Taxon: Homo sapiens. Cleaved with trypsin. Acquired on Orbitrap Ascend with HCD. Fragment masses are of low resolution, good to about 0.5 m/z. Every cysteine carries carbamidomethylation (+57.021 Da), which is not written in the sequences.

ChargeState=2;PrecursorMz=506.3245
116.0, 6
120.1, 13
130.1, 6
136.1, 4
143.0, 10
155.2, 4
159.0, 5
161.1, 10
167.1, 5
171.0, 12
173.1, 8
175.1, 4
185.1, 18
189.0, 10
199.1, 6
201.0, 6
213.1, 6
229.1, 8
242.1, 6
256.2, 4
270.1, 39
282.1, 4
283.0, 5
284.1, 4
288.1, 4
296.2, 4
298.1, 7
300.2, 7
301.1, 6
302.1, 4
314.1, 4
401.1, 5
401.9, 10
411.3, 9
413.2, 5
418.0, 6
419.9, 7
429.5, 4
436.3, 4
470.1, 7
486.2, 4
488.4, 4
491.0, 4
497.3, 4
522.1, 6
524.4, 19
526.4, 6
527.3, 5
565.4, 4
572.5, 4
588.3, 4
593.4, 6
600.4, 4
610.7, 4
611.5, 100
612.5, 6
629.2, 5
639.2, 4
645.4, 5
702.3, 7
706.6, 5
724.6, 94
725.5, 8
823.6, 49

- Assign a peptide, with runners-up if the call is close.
  STVLSLLLR[+10.0083]
P(correct): 0.99

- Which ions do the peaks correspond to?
  a2 (161.1), y1-H2O (167.1), b2-H2O (171.0), y1 (185.1), b2 (189.0), b3-H2O (270.1), b3 (288.1), y2 (298.1), b4 (401.1), y3 (411.3), b5 (488.4), y4 (524.4), y5-H2O (593.4), y5 (611.5), y5+i (612.5), y6 (724.6), y6+i (725.5), y7 (823.6)

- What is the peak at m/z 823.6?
  m/z 823.6 is y7: the last 7 residues (VLSLLLR), charge 1+.

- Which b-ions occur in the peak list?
  b2, b3, b4 and b5.

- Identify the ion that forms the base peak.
  m/z 611.5 is identified as y5, representing the last 5 residues (SLLLR), charge 1+.

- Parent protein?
  ATP-binding cassette sub-family B member 10, mitochondrial (ABCB10, Q9NRK6), residues 534 to 542.